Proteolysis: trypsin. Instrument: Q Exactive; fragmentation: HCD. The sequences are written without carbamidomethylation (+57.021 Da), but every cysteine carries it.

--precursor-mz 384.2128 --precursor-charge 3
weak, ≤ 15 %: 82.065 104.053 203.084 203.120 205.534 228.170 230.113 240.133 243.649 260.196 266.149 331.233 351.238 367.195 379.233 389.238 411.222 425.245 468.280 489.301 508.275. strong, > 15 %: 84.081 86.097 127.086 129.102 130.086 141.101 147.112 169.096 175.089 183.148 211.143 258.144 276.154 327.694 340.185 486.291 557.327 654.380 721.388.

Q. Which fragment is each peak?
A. Imm-L/I at 86.097; y1-H2O+ at 129.102; Imm-K-NH3 at 84.081; y1+ at 147.112; a2+ at 175.089; y1-NH3+ at 130.086; y7+ at 721.388; y2+ at 260.196; Imm-M at 104.053; y5+ at 489.301; b5++ at 266.149; b2+ at 203.084; y8++ at 425.245; y3+ at 331.233; int(SAA) at 230.113

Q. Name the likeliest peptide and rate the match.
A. AMVKTMSAALK
How sure: secure, 99%
Other candidates: none

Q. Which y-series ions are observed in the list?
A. y1, y2, y3, y5, y7 and y8.

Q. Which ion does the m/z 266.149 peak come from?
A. mz=266.149; ion=b5++; description=the first 5 residues (AMVKT), charge 2+

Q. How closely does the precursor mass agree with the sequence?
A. The m/z calculates to 384.2156, so the error is -7.3 ppm.